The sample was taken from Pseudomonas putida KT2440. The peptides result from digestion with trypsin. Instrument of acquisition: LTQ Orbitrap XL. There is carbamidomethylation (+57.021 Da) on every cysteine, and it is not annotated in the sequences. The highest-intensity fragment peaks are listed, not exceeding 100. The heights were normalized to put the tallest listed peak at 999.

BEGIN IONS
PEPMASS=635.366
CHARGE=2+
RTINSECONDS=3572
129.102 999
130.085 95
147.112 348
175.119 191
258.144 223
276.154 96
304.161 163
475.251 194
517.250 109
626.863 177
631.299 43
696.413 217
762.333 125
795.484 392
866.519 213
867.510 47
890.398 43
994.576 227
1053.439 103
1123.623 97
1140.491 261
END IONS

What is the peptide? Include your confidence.
1. RQNALLVAQEK: very strong, 99%

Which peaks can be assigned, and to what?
{"y1-H2O": 129.102, "b7": 795.484, "y1": 147.112, "b9": 994.576, "y2-H2O": 258.144, "b6": 696.413, "b8": 866.519, "y4": 475.251, "b10": 1123.623, "y2": 276.154, "y1-NH3": 130.085}